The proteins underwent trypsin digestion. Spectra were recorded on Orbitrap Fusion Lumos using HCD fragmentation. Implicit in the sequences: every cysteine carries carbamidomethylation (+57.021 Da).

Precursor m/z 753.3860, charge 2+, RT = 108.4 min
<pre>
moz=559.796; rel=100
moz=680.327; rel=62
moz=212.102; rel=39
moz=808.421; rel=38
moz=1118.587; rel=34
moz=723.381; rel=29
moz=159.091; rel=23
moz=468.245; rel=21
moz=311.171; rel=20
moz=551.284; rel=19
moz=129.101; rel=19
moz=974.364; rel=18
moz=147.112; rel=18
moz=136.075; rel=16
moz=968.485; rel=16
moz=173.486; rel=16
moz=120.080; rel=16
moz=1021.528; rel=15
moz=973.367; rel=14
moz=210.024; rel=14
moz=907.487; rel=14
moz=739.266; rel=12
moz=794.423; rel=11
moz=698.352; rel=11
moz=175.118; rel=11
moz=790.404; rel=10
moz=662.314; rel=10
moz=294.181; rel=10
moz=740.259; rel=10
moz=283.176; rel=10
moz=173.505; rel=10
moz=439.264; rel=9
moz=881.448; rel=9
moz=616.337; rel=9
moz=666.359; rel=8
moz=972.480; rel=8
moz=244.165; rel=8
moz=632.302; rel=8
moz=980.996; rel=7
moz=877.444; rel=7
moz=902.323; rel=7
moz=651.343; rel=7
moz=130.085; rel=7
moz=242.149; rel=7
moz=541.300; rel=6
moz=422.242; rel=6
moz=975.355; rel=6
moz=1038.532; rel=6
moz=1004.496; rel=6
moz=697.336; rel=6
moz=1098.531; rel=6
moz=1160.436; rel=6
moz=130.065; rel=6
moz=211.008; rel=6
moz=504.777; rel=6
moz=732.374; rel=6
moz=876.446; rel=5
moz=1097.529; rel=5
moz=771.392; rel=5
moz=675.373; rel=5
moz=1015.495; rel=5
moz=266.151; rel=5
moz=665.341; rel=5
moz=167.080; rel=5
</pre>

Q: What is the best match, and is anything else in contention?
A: (-17.03)-QYLPNVKPDSSFK
ID confidence: 99%

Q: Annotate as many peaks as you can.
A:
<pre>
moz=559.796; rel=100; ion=y10^2
moz=680.327; rel=62; ion=y6
moz=212.102; rel=39; ion=internal-PN
moz=808.421; rel=38; ion=y7
moz=1118.587; rel=34; ion=y10
moz=723.381; rel=29; ion=?
moz=159.091; rel=23; ion=?
moz=468.245; rel=21; ion=y4
moz=311.171; rel=20; ion=internal-PNV
moz=551.284; rel=19; ion=y10-NH3^2
moz=129.101; rel=19; ion=y1-H2O
moz=974.364; rel=18; ion=?
moz=147.112; rel=18; ion=y1
moz=136.075; rel=16; ion=imm Y
moz=968.485; rel=16; ion=?
moz=173.486; rel=16; ion=?
moz=120.080; rel=16; ion=imm F
moz=1021.528; rel=15; ion=y9
moz=973.367; rel=14; ion=?
moz=210.024; rel=14; ion=?
moz=907.487; rel=14; ion=y8
moz=739.266; rel=12; ion=?
moz=794.423; rel=11; ion=?
moz=698.352; rel=11; ion=b6
moz=175.118; rel=11; ion=?
moz=790.404; rel=10; ion=y7-H2O
moz=662.314; rel=10; ion=y6-H2O
moz=294.181; rel=10; ion=y2
moz=740.259; rel=10; ion=?
moz=283.176; rel=10; ion=?
moz=173.505; rel=10; ion=?
moz=439.264; rel=9; ion=internal-PNVK
moz=881.448; rel=9; ion=?
moz=616.337; rel=9; ion=y11^2
moz=666.359; rel=8; ion=?
moz=972.480; rel=8; ion=?
moz=244.165; rel=8; ion=?
moz=632.302; rel=8; ion=?
moz=980.996; rel=7; ion=?
moz=877.444; rel=7; ion=?
moz=902.323; rel=7; ion=?
moz=651.343; rel=7; ion=internal-PNVKPD
moz=130.085; rel=7; ion=y1-NH3
moz=242.149; rel=7; ion=?
moz=541.300; rel=6; ion=?
moz=422.242; rel=6; ion=?
moz=975.355; rel=6; ion=?
moz=1038.532; rel=6; ion=b9
moz=1004.496; rel=6; ion=y9-NH3
moz=697.336; rel=6; ion=?
moz=1098.531; rel=6; ion=?
moz=1160.436; rel=6; ion=?
moz=130.065; rel=6; ion=?
moz=211.008; rel=6; ion=?
moz=504.777; rel=6; ion=?
moz=732.374; rel=6; ion=?
moz=876.446; rel=5; ion=?
moz=1097.529; rel=5; ion=?
moz=771.392; rel=5; ion=?
moz=675.373; rel=5; ion=?
moz=1015.495; rel=5; ion=?
moz=266.151; rel=5; ion=?
moz=665.341; rel=5; ion=?
moz=167.080; rel=5; ion=?
</pre>

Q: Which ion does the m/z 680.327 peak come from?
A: The annotation at m/z 680.327 is y6, which stands for the last 6 residues (PDSSFK), charge 1+.